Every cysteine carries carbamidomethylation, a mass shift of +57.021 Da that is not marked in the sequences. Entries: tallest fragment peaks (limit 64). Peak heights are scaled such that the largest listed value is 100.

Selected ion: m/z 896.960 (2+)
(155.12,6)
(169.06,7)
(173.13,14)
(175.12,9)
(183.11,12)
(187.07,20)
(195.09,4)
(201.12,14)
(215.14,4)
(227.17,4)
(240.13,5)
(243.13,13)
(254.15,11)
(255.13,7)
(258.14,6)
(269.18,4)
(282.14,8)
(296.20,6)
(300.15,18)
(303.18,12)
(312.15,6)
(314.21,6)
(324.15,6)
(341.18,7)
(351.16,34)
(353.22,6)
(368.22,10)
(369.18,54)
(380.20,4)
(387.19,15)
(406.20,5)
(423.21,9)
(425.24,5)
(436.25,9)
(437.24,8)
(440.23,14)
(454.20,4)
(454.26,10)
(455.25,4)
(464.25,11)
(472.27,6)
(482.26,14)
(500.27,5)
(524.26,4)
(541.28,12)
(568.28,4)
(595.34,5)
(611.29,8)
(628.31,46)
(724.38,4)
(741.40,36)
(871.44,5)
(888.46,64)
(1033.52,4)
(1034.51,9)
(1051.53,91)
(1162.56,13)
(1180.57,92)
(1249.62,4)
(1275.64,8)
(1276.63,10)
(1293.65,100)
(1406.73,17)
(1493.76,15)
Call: EGLSILEYFISTHGAR
Est. probability: 99%
Molecular formula: C81H125N21O25
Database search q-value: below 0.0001
Protein match: DNA-directed RNA polymerase subunit beta' (rpoC, A5FIJ4)
Measured neutral mass: 1791.905 Da
Order not shown by the fragments: E1-G2, G14-A15
Assignments:
(155.12,6) "unassigned"
(169.06,7) "b2-H2O"
(173.13,14) "int. LS-CO"
(175.12,9) "y1"
(183.11,12) "int. LS-H2O"
(187.07,20) "b2"
(195.09,4) "int. HG"
(201.12,14) "int. LS"
(215.14,4) "int. LE-CO"
(227.17,4) "int. IL"
(240.13,5) "int. GLS-H2O"
(243.13,13) "int. LE"
(254.15,11) "unassigned"
(255.13,7) "unassigned"
(258.14,6) "int. GLS"
(269.18,4) "unassigned"
(282.14,8) "b3-H2O"
(296.20,6) "int. LSI-H2O"
(300.15,18) "b3"
(303.18,12) "y3"
(312.15,6) "unassigned"
(314.21,6) "int. LSI"
(324.15,6) "unassigned"
(341.18,7) "unassigned"
(351.16,34) "unassigned"
(353.22,6) "unassigned"
(368.22,10) "unassigned"
(369.18,54) "b4-H2O"
(380.20,4) "unassigned"
(387.19,15) "b4"
(406.20,5) "int. LEY"
(423.21,9) "y4-NH3"
(425.24,5) "unassigned"
(436.25,9) "unassigned"
(437.24,8) "unassigned"
(440.23,14) "y4"
(454.20,4) "unassigned"
(454.26,10) "unassigned"
(455.25,4) "unassigned"
(464.25,11) "unassigned"
(472.27,6) "a5"
(482.26,14) "b5-H2O"
(500.27,5) "b5"
(524.26,4) "y5-NH3"
(541.28,12) "y5"
(568.28,4) "unassigned"
(595.34,5) "b6-H2O"
(611.29,8) "y6-NH3"
(628.31,46) "y6"
(724.38,4) "b7-H2O"
(741.40,36) "y7"
(871.44,5) "y8-NH3"
(888.46,64) "y8"
(1033.52,4) "y9-H2O"
(1034.51,9) "b9-H2O"
(1051.53,91) "y9"
(1162.56,13) "y10-H2O"
(1180.57,92) "y10"
(1249.62,4) "unassigned"
(1275.64,8) "y11-H2O"
(1276.63,10) "y11-NH3"
(1293.65,100) "y11"
(1406.73,17) "y12"
(1493.76,15) "y13"

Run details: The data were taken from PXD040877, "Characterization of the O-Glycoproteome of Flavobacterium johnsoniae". Sample from Flavobacterium johnsoniae UW101. Sample conditions: strain: UW101; material: soluble fraction; extract: SDS-PAGE gel bands, trypsin digest. Enzyme: trypsin. For these measurements the instrument was Orbitrap Fusion Lumos.